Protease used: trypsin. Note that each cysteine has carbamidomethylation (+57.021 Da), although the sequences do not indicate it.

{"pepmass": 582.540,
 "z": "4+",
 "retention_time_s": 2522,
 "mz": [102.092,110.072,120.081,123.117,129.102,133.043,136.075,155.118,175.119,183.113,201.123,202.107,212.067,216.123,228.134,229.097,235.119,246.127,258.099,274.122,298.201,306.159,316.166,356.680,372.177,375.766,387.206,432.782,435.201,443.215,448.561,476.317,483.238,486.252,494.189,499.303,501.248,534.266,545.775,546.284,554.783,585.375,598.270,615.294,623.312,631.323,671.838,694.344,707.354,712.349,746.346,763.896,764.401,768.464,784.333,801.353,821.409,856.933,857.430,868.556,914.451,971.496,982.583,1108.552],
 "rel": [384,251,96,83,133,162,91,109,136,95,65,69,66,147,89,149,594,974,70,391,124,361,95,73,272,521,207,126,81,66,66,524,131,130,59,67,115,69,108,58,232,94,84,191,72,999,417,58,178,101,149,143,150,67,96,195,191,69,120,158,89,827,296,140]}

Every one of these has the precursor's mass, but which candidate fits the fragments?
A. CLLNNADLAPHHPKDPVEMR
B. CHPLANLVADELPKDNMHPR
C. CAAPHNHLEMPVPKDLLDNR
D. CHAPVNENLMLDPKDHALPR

A (CLLNNADLAPHHPKDPVEMR). Series b and y, matched ions: 23 for A, 1 for B, 1 for C and 2 for D.

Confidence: 99%
Fragment annotation:
ion	m/z
y5	631.323
a2	246.127
y8	971.496
PH internal	235.119
y11^2	671.838
b2	274.122
y2	306.159
PHH internal	372.177
imm. H	110.072
y9^2	554.783
b3	387.206
b7	801.353
b5	615.294
y14^2	821.409
y12^2	707.354
a1	133.043
y13^2 isotope	764.401
y6	746.346
y13^2	763.896
y9	1108.552
y1	175.119
b4-H2O	483.238
y8^2	486.252
y7-NH3	857.430
b4	501.248
y9-H2O^2	545.775
PHHPKD internal	712.349
b7-NH3	784.333
y5^2	316.166
LN internal	228.134
b8	914.451
b5-NH3	598.270
y3	435.201
y10^2	623.312
y15^2	856.933
y4	534.266
APHH internal	443.215